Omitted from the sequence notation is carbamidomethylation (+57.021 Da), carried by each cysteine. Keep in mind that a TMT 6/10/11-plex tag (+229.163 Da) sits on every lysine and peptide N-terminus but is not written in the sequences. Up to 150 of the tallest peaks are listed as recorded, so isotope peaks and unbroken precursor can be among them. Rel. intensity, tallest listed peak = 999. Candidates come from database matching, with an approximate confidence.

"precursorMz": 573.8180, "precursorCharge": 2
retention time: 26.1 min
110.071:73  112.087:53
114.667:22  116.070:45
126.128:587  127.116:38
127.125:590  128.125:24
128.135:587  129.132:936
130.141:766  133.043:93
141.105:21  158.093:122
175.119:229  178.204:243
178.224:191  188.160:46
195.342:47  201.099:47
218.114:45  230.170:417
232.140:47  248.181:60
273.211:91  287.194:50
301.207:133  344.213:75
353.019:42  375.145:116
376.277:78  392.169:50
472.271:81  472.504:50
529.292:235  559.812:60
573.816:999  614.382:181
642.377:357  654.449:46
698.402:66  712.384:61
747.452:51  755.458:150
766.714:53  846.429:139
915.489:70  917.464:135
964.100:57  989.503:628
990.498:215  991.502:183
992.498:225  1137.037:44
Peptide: AGNGLLCGR (99%)
Modifications: only the fixed ones
Bonds covered: 7 of 8
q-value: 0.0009
Measured neutral mass: 1145.621 Da
Cleavage: one end was not made by the enzyme
Stretches of unproven order: G2-N3
Assignments: 573.816 = prec++; 129.132 = tag reporter; 130.141 = tag reporter; 127.125 = tag reporter; 126.128 = tag reporter; 128.135 = tag reporter; 230.170 = whole tag; 642.377 = b(5); 529.292 = b(4); 175.119 = y(1); 614.382 = a(5); 755.458 = b(6); 846.429 = y(8); 301.207 = b(1); 158.093 = y(1)-NH3; 375.145 = y(3)-NH3; 133.043 = immonium C(cam); 273.211 = a(1); 472.271 = b(3); 915.489 = b(7); 112.087 = immonium R-NH3; 392.169 = y(3); 232.140 = y(2); 128.125 = tag reporter

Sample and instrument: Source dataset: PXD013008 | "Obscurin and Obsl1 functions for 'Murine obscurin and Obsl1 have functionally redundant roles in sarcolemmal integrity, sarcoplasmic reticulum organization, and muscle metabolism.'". Organism of origin: Mus musculus. Experimental condition: run type: fraction series; material: soleus muscle. The sample was digested using trypsin. Run on LTQ Orbitrap Elite, fragmented with HCD.